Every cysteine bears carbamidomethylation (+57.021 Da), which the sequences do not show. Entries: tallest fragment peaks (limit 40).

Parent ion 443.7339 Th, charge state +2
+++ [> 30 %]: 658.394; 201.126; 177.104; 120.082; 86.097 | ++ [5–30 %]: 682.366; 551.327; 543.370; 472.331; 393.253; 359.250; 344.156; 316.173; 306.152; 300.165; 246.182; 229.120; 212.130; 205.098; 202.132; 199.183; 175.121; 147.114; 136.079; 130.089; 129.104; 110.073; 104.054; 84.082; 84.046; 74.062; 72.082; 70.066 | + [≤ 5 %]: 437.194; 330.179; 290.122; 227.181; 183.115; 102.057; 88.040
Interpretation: GFMSAFVK
Assignment confidence: probable
Modified residues: none | Chemical formula: C42H63N9O10S | Error: +12.8 ppm | Explained intensity: 39% | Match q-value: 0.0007 | Observed mass: 885.453 Da | Residues the ladder does not order: G1-F2, S4-A5
Assignments: {"a2": 177.104, "imm(F)": 120.082, "y6": 682.366, "y1-H2O": 129.104, "imm(V)": 72.082, "imm(M)": 104.054, "y5": 551.327, "y1": 147.114, "b2": 205.098, "imm(K-NH3)": 84.082, "y1-NH3": 130.089, "y2": 246.182, "y3": 393.253}

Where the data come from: The sample was sourced from Homo sapiens. Experimental condition: strain: HK-2; material: cells. The digestion used trypsin. Spectra were recorded on Q Exactive using HCD fragmentation.